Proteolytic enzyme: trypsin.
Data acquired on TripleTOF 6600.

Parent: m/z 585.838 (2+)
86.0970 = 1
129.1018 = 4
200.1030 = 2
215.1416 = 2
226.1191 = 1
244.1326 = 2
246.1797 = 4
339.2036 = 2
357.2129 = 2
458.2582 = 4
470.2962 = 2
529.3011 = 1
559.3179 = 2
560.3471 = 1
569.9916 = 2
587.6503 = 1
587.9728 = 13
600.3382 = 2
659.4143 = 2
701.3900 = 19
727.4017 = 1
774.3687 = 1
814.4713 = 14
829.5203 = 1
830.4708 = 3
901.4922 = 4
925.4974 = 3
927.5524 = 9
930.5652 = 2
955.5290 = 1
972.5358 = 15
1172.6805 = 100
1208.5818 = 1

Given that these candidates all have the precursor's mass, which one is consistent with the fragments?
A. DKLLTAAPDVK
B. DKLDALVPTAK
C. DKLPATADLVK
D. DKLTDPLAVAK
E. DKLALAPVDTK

Candidate A: DKLLTAAPDVK. Matched b and y fragment ions: 11 for A, 4 for B, 6 for C, 5 for D and 5 for E.

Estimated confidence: 0.99
Fragment ions: 86.10 = L/I immonium; 129.10 = y1-H2O; 226.12 = b2-H2O; 244.13 = b2; 246.18 = y2; 339.20 = b3-H2O; 357.21 = b3; 458.26 = y4; 470.30 = b4; 529.30 = y5; 600.34 = y6; 701.39 = y7; 814.47 = y8; 925.50 = b9; 927.55 = y9